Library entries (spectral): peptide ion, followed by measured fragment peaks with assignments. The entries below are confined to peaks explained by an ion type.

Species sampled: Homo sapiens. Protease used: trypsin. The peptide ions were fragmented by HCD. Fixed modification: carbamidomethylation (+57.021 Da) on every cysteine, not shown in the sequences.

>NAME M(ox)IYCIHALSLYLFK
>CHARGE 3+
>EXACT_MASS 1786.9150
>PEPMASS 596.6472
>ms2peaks
110.071 : 29 = imm H
120.081 : 67 = imm F
129.102 : 41 = y1-H2O
130.086 : 36 = y1-NH3
136.076 : 87 = imm Y
147.113 : 47 = y1
209.104 : 7 = int HA
233.132 : 100 = a2
251.151 : 8 = int IH
261.127 : 13 = b2
276.170 : 10 = y2-H2O
277.156 : 12 = y2-NH3
294.182 : 68 = y2
324.102 : 19 = int YC
346.176 : 11 = int SLY-H2O
364.188 : 12 = int SLY
407.265 : 18 = y3
411.181 : 9 = int CIH
477.272 : 8 = int LSLY
520.223 : 10 = b4-CH4SO
546.316 : 17 = y9^2
570.330 : 15 = y4
633.309 : 10 = b5-CH4SO
683.414 : 8 = y5
770.446 : 20 = y6
883.529 : 20 = y7
954.567 : 26 = y8
1091.627 : 20 = y9
Conf.: 99%

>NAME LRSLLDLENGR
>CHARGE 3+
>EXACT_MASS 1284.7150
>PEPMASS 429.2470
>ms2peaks
102.056 : 8 = imm E
112.087 : 3 = imm R-NH3
158.092 : 6 = y1-NH3
173.129 : 5 = int SL-CO
175.119 : 12 = y1
183.113 : 3 = int SL-H2O
201.124 : 21 = int SL
215.115 : 3 = y2-NH3
215.140 : 4 = int LE-CO
229.119 : 7 = int LD
232.141 : 10 = y2
243.135 : 2 = int LE
253.167 : 8 = b2-NH3
270.193 : 5 = b2
294.660 : 3 = y5^2
329.158 : 10 = y3-NH3
329.231 : 3 = a3
346.184 : 55 = y3
349.715 : 1 = b6^2
357.225 : 8 = b3
442.314 : 16 = a4
457.216 : 16 = y4-H2O
458.200 : 5 = y4-NH3
470.309 : 51 = b4
475.227 : 78 = y4
555.398 : 12 = a5
583.394 : 20 = b5
588.311 : 32 = y5
685.326 : 5 = y6-H2O
698.420 : 100 = b6
703.338 : 26 = y6
811.505 : 11 = b7
Conf.: 99%

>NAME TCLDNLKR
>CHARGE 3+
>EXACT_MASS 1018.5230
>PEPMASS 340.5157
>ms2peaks
133.043 : 21 = imm C(cam)
158.093 : 4 = y1-NH3
175.120 : 47 = y1
200.140 : 4 = y3-NH3^2
201.124 : 7 = int LD-CO
229.118 : 7 = int LD
230.078 : 8 = int DN
234.091 : 4 = a2
246.128 : 67 = int CL-CO
257.162 : 4 = y4-NH3^2
262.086 : 8 = b2
265.675 : 12 = y4^2
274.123 : 8 = int CL
286.189 : 5 = y2-NH3
303.215 : 30 = y2
314.183 : 4 = y5-H2O^2
314.675 : 5 = y5-NH3^2
323.189 : 28 = y5^2
343.162 : 5 = int LDN
379.731 : 22 = y6^2
389.150 : 6 = int CLD
416.299 : 23 = y3
450.742 : 5 = y7-H2O^2
451.232 : 6 = y7-NH3^2
459.746 : 8 = y7^2
513.315 : 12 = y4-NH3
530.342 : 49 = y4
627.358 : 4 = y5-H2O
628.343 : 21 = y5-NH3
645.370 : 100 = y5
758.454 : 14 = y6
Conf.: 99%

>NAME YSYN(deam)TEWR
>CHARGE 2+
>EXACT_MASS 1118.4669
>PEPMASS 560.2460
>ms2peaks
102.056 : 5 = imm E
136.077 : 100 = imm Y
159.093 : 5 = imm W
175.121 : 12 = y1
223.110 : 28 = a2
233.094 : 3 = b2-H2O
251.105 : 10 = b2
279.099 : 1 = int YN(deam)
344.174 : 3 = y2-NH3
361.202 : 18 = y2
490.245 : 3 = y3
591.294 : 26 = y4
688.310 : 1 = y5-H2O
689.299 : 3 = y5-NH3
706.321 : 26 = y5
852.356 : 1 = y6-NH3
869.388 : 18 = y6
956.418 : 7 = y7
Conf.: 99%